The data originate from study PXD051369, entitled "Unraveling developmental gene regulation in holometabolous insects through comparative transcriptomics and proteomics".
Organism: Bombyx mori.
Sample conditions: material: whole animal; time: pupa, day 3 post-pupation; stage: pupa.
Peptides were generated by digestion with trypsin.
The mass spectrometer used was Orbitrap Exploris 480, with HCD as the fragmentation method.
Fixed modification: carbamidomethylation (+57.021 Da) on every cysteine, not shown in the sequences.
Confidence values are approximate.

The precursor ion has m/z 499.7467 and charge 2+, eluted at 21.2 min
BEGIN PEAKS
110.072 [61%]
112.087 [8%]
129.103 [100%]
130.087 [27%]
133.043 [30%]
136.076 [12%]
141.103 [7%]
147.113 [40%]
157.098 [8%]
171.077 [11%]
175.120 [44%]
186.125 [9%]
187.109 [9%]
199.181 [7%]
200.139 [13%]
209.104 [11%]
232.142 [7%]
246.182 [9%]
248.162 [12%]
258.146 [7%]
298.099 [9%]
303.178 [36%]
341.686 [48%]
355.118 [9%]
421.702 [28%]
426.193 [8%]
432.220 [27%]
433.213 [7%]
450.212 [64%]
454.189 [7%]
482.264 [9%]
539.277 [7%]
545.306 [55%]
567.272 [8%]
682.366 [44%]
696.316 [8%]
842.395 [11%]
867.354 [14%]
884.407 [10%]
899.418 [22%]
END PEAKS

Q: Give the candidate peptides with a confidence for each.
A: VGCHLEQR (0.99)

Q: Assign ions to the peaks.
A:
immonium H: 110.072
immonium R-NH3: 112.087
a2: 129.103
immonium C(cam): 133.043
b2: 157.098
y1: 175.120
internal CH: 298.099
y2: 303.178
y5 2+: 341.686
internal GCH: 355.118
y6 2+: 421.702
a4: 426.193
y3: 432.220
y7 2+: 450.212
b4: 454.189
a5: 539.277
y4: 545.306
b5: 567.272
y5: 682.366
b6: 696.316
y6: 842.395
y7: 899.418

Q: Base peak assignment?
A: m/z 129.103: a2, the first 2 residues (VG), charge 1+, minus CO.